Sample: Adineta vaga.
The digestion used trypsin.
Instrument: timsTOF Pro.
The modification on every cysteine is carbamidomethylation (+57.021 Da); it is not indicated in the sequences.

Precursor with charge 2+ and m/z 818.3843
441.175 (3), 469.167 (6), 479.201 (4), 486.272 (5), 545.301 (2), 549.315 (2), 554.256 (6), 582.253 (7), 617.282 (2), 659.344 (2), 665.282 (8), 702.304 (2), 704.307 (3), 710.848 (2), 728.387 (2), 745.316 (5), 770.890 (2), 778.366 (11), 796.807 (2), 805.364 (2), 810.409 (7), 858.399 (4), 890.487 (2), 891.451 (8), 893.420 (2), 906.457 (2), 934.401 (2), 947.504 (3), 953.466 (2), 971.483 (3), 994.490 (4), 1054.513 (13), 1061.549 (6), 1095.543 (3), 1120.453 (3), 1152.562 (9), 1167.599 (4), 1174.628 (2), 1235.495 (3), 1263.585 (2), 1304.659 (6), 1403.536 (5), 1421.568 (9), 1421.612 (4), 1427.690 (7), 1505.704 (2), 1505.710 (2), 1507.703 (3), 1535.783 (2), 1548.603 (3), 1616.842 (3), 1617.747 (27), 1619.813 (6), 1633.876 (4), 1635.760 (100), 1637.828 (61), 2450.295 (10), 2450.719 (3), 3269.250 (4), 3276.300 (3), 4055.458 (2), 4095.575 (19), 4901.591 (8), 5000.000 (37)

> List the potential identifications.
ESDHLYILWCSGR (99%)

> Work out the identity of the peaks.
a4+ (441.175), b4+ (469.167), y4+ (479.201), a5+ (554.256), b5+ (582.253), y5+ (665.282), b6+ (745.316), y6+ (778.366), b7+ (858.399), y7+ (891.451), b8-H2O+ (953.466), b8+ (971.483), y8+ (1054.513), y9+ (1167.599), y10+ (1304.659), parent+ (1635.760)

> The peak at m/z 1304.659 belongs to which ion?
The ion observed at m/z 1304.659 is y10+. It represents the last 10 residues (HLYILWCSGR), charge 1+.

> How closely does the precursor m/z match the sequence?
Theory gives m/z 818.3828; the error is then +1.8 ppm.

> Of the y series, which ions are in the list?
y4, y5, y6, y7, y8, y9 and y10.